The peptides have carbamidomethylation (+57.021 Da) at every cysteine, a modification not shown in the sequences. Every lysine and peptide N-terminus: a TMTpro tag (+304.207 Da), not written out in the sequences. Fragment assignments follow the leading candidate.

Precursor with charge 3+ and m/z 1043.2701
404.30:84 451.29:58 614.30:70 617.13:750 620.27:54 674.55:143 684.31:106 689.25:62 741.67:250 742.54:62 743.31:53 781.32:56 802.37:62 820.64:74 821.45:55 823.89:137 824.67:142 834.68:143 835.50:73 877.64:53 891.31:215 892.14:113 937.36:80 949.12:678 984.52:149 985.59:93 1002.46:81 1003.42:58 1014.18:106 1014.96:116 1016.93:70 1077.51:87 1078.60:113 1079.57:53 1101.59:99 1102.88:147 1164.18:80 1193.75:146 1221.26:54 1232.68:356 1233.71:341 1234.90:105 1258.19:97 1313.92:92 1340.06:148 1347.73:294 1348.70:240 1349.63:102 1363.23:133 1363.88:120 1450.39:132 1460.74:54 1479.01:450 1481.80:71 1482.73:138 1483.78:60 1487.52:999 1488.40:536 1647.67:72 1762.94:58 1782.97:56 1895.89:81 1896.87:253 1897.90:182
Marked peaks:
404.30: b1
451.29: y1
614.30: y2
617.13: y5^2+
620.27: b9^2+
674.55: y6^2+
684.31: b10^2+
689.25: b4
741.67: b11^2+
802.37: b5
823.89: y8^2+
834.68: b12^2+
891.31: b13^2+
984.52: b7-18
985.59: b7-18 M+1
1002.46: b7
1003.42: b7 M+1
1014.18: y11^2+
1101.59: b8
1232.68: y5
1233.71: y5 M+1
1258.19: b17^2+
1347.73: y6
1348.70: y6 M+1
1363.23: y18^2+
1460.74: y7
1481.80: b11
1762.94: b13-18
1895.89: b14
Assignment: VVSVLTVVHQDWLN(+0.98)GKEYK [0.99]
Chemical formula: C126[13C]21H234N28[15N]6O39
Error: -0.5 ppm
Cleavages seen: 13 of 18
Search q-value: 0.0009
Species: Homo sapiens
Residues the ladder does not order: V2-V4, T6-V7, G15-E17

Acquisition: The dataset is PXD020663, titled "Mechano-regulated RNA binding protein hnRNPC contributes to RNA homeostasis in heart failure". Biological source: Homo sapiens. FASP tryptic digestion, TMTpro 16-plex or TMT 10-plex labelling, basic reversed-phase prefractionation into 10 concatenated fractions, nanoLC on C18 Orbitrap Fusion Lumos, data-dependent SPS-MS3 reporter quantitation. Proteins were digested with trypsin. For these measurements the instrument was Orbitrap Fusion Lumos and fragmentation was done by CID. The fragment scans are low resolution (about ±0.5 m/z).